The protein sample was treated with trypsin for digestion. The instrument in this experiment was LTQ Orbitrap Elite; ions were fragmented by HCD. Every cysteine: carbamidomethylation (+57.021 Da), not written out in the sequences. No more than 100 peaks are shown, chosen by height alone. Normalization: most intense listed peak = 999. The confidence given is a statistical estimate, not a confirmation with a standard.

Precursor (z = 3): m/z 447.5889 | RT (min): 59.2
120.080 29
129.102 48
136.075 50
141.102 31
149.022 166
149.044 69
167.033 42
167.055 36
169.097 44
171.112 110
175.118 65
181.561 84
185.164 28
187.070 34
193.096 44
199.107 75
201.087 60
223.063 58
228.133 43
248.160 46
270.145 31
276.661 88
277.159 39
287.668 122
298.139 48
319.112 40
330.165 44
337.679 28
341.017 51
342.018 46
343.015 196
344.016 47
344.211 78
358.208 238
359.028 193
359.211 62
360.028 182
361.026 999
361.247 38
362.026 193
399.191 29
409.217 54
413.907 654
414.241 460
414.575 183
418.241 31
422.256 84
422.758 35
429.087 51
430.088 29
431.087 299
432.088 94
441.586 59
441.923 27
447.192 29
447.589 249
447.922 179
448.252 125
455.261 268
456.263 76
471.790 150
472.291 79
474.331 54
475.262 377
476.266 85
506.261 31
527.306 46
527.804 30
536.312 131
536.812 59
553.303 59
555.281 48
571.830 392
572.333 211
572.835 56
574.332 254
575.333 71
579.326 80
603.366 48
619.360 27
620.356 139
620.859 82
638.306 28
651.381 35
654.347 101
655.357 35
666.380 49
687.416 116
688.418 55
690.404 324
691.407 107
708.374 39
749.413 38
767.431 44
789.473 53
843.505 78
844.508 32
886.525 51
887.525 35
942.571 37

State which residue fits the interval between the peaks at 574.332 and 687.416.
The step is 113.084; leucine or isoleucine (L/I) has residue mass 113.084 and matches it.

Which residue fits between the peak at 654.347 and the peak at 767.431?
The spacing of 113.084 matches leucine or isoleucine (L/I), whose residue mass is 113.084.

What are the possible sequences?
TPAEVGVLVGKDR
Assignment confidence: secure, 99%

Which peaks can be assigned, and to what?
413.907 y12+++
414.241 y12+++ 13C
571.830 y11++
475.262 y4+
574.332 y5+
447.589 p+++
572.333 y11++ 13C
414.575 y12+++ 13C2
447.922 p+++ 13C
471.790 y9++
620.356 y12++
536.312 y10++
448.252 p+++ 13C2
287.668 y5++
687.416 y6+
171.112 a2+
654.347 b7+
476.266 y4+ 13C
422.256 y8++
620.859 y12++ 13C
472.291 y9++ 13C
344.211 y6++
843.505 y8+
199.107 b2+
575.333 y5+ 13C
175.118 y1+
536.812 y10++ 13C
441.586 p-H2O+++
572.835 y11++ 13C2
688.418 y6+ 13C
298.139 internal-PAE
555.281 b6+
527.306 y10-H2O++
767.431 b8+
749.413 b8-H2O+
942.571 y9+
422.758 y8++ 13C
655.357 b7+ 13C
844.508 y8+ 13C
270.145 b3+
418.241 y3+
527.804 y10-H2O++ 13C
399.191 b4+
441.923 p-H2O+++ 13C